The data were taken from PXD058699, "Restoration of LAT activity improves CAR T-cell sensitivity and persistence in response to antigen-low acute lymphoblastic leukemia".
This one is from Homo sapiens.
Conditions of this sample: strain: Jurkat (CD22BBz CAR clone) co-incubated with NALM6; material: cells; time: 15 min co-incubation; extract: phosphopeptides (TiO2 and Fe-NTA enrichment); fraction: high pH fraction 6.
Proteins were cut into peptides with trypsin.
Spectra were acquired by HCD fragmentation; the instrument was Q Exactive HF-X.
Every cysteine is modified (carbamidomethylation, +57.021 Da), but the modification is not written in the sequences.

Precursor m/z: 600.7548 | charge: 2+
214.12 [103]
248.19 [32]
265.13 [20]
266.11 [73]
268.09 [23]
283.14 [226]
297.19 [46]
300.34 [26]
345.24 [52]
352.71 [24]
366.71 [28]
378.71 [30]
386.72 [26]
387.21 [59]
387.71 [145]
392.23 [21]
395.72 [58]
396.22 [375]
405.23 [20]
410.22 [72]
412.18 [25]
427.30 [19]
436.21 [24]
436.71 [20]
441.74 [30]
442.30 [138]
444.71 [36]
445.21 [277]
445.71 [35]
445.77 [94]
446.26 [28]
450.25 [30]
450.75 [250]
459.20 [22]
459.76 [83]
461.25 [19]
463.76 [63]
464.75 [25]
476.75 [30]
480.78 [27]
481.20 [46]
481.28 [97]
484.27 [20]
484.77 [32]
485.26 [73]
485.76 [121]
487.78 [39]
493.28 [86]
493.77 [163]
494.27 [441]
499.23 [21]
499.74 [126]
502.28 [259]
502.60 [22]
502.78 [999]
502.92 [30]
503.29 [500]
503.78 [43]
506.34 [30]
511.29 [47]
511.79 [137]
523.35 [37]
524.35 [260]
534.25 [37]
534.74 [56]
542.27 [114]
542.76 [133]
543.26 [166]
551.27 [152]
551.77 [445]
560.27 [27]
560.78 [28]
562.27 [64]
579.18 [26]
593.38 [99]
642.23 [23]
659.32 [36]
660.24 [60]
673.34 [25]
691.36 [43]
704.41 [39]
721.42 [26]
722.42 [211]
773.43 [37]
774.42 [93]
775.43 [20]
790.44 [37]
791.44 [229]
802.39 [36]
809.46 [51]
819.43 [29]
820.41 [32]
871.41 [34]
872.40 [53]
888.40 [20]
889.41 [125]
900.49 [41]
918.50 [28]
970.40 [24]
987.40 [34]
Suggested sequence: NVS(+79.97)ES(+79.97)PNR(+6.02)K(+4.03)
Confidence: 0.99
Modifications: phosphorylation on S3, phosphorylation on S5, a heavy SILAC label on R8 and a SILAC label on K9
Theoretical neutral mass: 1199.4982 Da
Precursor error: -2.6 ppm
Intensity explained: 22%
Source protein: Peptidyl-prolyl cis-trans isomerase G (PPIG, Q13427)
Position in protein: 411-419
Species: Homo sapiens
Neutral mass: 1199.495 Da
Stretches of unproven order: N1-V2, N7-K9
Interpreted peaks: b_2 at 214.12; b_3-H3PO4 at 283.14; y_5-H3PO4^2+ at 297.19; b_4-H3PO4 at 412.18; y_3 at 427.30; y_7-H3PO4^2+ at 445.21; y_4 at 524.35; p-H3PO4^2+ at 551.77; b_5-H3PO4 at 579.18; y_5-H3PO4 at 593.38; y_5-H2O at 673.34; y_5 at 691.36; y_6-H3PO4 at 722.42; y_6-H2O at 802.39; y_6 at 820.41; y_7-H3PO4 at 889.41; y_7 at 987.40